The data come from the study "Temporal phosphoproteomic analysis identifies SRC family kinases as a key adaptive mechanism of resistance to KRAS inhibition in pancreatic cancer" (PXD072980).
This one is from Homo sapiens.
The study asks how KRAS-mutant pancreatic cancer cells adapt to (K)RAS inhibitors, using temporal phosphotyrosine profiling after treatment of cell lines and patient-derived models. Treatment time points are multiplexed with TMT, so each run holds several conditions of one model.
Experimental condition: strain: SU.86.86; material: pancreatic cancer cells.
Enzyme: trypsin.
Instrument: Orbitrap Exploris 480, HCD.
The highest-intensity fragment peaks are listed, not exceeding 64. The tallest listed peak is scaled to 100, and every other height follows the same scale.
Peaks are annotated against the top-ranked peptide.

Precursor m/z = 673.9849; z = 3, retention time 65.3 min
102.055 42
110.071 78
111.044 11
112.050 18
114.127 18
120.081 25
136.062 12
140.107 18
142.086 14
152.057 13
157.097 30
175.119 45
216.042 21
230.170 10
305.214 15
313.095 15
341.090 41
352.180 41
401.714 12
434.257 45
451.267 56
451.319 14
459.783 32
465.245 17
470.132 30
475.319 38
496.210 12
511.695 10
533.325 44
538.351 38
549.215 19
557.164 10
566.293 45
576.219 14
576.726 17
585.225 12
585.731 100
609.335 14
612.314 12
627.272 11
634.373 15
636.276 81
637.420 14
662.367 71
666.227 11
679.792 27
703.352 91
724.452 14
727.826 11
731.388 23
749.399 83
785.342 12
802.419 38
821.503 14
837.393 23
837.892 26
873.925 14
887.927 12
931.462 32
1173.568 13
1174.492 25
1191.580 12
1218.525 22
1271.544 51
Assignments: 175.119 [y_1 +R], 451.267 [y_3 +YI], 566.293 [y_4 +D], 703.352 [y_5 +H], 352.180 [y_5^2], 802.419 [y_6 +V], 401.714 [y_6^2], 931.462 [y_7 +E], 1174.492 [y_8 +Y[Phospho]], 1271.544 [y_9 +P], 636.276 [y_9^2], 679.792 [y_10^2 +S], 434.257 [b_1 +[TMTpro]-E], 533.325 [b_2 +V], 662.367 [b_3 +E], 749.399 [b_4 +S], 1218.525 [b_7 +PY[Phospho]E], 727.826 [b_9^2 +VH], 785.342 [b_10^2 +D], 627.272 [y_9-H2O^2], 731.388 [b_4-H2O], 634.373 [a_3], 313.095 [internal PY[Phospho]-CO], 341.090 [internal PY[Phospho]], 470.132 [internal PY[Phospho]E], 557.164 [internal ESPY[Phospho]], 102.055 [immonium E], 110.071 [immonium H], 216.042 [immonium Y(ph)], 305.214 [cleaved tag]
Rank 1: [TMTpro]-EVESPY[Phospho]EVHDYIR [high]
Modifications: a TMTpro tag on the N-terminus and phosphorylation on Y6
Elemental formula: C81[13C]7H132N19[15N]2O31P
Calculated mass: 2018.9311 Da
Protein match: GRB10-interacting GYF protein 2 (GIGYF2, Q6Y7W6)
Protein positions: 1163-1175
Taxon: Homo sapiens
Precursor neutral mass: 2018.933 Da
Order not fixed by the main ion series: Y11-I12